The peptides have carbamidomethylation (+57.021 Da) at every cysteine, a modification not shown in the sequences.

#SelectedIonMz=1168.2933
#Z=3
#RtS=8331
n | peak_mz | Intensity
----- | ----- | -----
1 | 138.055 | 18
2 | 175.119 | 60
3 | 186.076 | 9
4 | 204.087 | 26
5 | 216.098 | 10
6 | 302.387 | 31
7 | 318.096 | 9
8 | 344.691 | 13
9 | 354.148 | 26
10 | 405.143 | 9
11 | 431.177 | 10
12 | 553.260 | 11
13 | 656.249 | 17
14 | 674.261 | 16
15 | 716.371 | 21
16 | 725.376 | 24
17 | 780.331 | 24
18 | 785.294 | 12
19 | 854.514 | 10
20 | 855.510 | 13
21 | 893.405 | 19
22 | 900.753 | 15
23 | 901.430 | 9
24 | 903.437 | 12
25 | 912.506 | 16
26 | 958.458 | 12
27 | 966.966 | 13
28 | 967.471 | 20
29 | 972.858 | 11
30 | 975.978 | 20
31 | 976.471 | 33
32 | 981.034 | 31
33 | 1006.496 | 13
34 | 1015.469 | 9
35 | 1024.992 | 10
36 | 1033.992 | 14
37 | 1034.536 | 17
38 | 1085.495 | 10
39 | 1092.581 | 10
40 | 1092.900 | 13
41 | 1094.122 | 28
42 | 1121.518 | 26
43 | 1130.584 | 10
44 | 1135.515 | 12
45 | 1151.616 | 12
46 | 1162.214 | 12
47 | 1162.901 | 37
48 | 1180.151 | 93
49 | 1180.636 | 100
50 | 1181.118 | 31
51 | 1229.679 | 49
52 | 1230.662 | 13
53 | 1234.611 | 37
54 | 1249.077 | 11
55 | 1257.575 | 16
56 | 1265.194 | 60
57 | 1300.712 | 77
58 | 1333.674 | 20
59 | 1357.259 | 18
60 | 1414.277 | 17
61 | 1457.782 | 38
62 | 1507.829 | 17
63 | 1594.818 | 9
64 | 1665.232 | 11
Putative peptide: LN[Deamidated]SSSVSNLAAVGDLLHSSQASLTAALGLRPAPAGR [very low, 35%]
Measured neutral mass: 3501.858 Da
Ions assigned:
175.12: y1
903.44: b9
912.51: y19(2+)
981.03: y20(2+)
1094.12: y22(2+)
1130.58: y35(3+)
1151.62: y23(2+)
1180.15: y24(2+)
1180.64: y24(2+) M+1
1229.68: y25(2+)
1265.19: y26(2+)
1300.71: y27(2+)
1333.67: b28(2+)
1357.26: y28(2+)
1414.28: y29(2+)
1457.78: y30(2+)

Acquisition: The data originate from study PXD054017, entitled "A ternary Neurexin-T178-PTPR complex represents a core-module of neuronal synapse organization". The study covers Mus musculus and Rattus norvegicus. The peptides come from proteins digested with trypsin. Method used for fragmentation: HCD.